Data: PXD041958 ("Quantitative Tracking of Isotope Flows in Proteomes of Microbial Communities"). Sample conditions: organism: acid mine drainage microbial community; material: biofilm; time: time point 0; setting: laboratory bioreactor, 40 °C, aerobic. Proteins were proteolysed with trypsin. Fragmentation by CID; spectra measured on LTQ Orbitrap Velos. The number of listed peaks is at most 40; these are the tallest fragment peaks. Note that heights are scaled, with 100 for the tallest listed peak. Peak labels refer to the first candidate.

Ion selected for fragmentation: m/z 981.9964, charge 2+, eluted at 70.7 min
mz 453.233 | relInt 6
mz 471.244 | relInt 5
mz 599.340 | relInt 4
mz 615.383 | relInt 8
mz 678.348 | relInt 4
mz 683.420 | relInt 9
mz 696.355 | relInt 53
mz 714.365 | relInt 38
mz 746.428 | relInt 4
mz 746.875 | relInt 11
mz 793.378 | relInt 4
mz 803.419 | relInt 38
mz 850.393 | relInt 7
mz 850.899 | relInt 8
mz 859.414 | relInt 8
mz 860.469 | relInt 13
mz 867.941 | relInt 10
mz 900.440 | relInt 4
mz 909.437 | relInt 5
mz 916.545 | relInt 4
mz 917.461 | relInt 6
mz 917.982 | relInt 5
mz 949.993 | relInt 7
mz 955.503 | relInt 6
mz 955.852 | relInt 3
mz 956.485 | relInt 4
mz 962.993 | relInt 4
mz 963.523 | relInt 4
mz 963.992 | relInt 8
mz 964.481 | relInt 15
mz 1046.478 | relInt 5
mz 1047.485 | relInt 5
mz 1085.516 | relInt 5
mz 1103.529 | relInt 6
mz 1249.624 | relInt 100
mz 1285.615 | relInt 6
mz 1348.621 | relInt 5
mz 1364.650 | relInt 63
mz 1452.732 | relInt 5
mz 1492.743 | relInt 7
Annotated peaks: y6 = 615.383 | y7 = 746.428 | y8 = 860.469 | y11 = 1249.624 | y12 = 1364.650 | y13 = 1492.743 | y13^2 = 746.875 | y14^2 = 803.419 | y15^2 = 867.941 | b4 = 471.244 | b5 = 599.340 | b6 = 714.365 | b9 = 1103.529 | b11 = 1348.621 | b15^2 = 859.414 | b4-H2O = 453.233 | b6-H2O = 696.355 | b9-H2O = 1085.516 | b15-H2O^2 = 850.393 | b15-NH3^2 = 850.899 | b16-NH3^2 = 900.440
Leading candidate: EVELKDPYENMGAQLVK (secure)
Cleavages seen: 9 of 16; Precursor neutral mass: 1961.978 Da; Order not shown by the fragments: E1-V2, P7-E9, G12-L15, V16-K17